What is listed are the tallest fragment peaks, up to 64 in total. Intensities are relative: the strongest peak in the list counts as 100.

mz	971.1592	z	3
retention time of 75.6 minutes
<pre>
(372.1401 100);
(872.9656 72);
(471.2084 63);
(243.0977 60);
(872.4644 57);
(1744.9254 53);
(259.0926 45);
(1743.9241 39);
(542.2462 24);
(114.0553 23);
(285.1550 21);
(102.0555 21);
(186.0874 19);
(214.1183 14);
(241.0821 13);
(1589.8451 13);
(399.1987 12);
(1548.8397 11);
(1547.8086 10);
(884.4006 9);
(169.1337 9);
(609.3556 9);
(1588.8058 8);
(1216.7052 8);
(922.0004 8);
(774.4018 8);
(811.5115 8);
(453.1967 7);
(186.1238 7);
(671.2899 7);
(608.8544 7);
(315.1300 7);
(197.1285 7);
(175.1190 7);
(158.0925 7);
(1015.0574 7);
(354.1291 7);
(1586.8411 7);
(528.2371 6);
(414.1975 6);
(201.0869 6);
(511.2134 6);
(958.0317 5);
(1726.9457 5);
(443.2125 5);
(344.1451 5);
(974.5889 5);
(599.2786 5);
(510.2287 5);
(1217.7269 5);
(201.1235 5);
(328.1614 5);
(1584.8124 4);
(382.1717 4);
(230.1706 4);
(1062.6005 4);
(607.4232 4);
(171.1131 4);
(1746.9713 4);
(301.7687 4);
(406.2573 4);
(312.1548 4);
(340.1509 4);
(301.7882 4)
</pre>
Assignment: [Acetyl]-AEEVAENVNAVPVSEDELYGFK[TMTpro]R
Certainty: confident
Other contenders: none found
Modifications: acetylation on the N-terminus and a TMTpro tag on K22; Molecular formula: C122[13C]7H200N30[15N]2O44; Explained intensity: 87%; Backbone bonds with an ion: 14 of 22; Neutral mass: 2910.456 Da; Order not shown by the fragments: N7-V8, N9-A10, P12-V13, S14-D16, E17-Y19, G20-F21
Explained peaks:
ion	m/z
imm. E	102.0555
b1	114.0553
y1-NH3	158.0925
int. VP-CO	169.1337
int. VA	171.1131
y1	175.1190
int. NA	186.0874
int. NV-CO	186.1238
int. VP	197.1285
int. AE	201.0869
int. NV	214.1183
int. EE-H2O	241.0821
b2	243.0977
int. EE	259.0926
int. VNA	285.1550
int. AEN	315.1300
int. NVN	328.1614
a3	344.1451
b3-H2O	354.1291
b3	372.1401
int. NVNA	399.1987
y4++	406.2573
int. VAEN	414.1975
a4	443.2125
b4-H2O	453.1967
b4	471.2084
b5	542.2462
y2	607.4232
y7++	608.8544
y7++ 13C	609.3556
b6	671.2899
y10++	774.4018
y4	811.5115
y12++	872.4644
y12++ 13C	872.9656
b8	884.4006
y13++	922.0004
y7	1216.7052
y10	1547.8086
y12	1743.9241
y12 13C	1744.9254

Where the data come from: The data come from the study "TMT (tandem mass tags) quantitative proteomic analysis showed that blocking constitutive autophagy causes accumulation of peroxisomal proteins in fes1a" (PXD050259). Derived from Arabidopsis thaliana. Sample details: material: seedlings; medium: MS solid medium. Proteins were digested with trypsin. Mass spectrometer Q Exactive HF, fragmentation HCD.